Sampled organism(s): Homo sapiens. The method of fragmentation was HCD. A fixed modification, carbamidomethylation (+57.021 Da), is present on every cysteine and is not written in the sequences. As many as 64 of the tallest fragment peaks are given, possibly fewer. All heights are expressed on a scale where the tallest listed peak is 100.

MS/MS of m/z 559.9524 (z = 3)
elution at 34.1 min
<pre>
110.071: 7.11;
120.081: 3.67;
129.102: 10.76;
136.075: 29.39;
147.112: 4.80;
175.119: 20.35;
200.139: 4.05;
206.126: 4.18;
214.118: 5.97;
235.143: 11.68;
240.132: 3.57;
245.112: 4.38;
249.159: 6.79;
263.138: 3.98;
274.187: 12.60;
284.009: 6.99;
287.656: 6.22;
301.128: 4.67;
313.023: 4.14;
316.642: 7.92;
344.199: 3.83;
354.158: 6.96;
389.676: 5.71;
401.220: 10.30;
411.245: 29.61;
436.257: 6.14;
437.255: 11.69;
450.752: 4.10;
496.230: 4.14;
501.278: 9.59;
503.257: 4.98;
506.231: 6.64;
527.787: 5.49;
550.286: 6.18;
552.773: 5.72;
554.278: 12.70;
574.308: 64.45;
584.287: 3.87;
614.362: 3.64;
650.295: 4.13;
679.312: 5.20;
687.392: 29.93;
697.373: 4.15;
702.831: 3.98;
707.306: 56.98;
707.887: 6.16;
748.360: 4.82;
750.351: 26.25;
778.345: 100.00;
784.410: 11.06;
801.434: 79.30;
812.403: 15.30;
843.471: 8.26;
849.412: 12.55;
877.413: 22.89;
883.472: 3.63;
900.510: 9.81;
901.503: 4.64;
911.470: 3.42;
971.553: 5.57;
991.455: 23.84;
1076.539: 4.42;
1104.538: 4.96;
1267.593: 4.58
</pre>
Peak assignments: 175.119 -> y1 +R, 274.187 -> y2 +V, 411.245 -> y3 +H, 206.126 -> y3^2, 574.308 -> y4 +Y, 287.656 -> y4^2, 687.392 -> y5 +L, 344.199 -> y5^2, 801.434 -> y6 +N, 401.220 -> y6^2, 900.510 -> y7 +V, 450.752 -> y7^2, 506.231 -> b4, 650.295 -> b6 +SG, 707.306 -> b7 +G, 354.158 -> b7^2, 778.345 -> b8 +A, 389.676 -> b8^2, 877.413 -> b9 +V, 991.455 -> b10 +N, 496.230 -> b10^2, 1104.538 -> b11 +L, 552.773 -> b11^2, 1267.593 -> b12 +Y, 702.831 -> b13^2 +H, 784.410 -> y6-17, 883.472 -> y7-17, 316.642 -> b6-18^2, 679.312 -> a7, 750.351 -> a8, 849.412 -> a9, 1076.539 -> a11, 554.278 -> precursor-17^3, 214.118 -> int VN, 301.128 -> int YH, 110.071 -> imm(H), 136.075 -> imm(Y)
Sequences that fit:
* RDAYSGGAVNLYHVR (99%)
PTMs: none; Formula: C73H112N24O22; Calculated mass: 1676.8383 Da; Mass error: -1.7 ppm; Observed mass: 1676.835 Da; Residues the ladder does not order: R1-Y4, S5-G6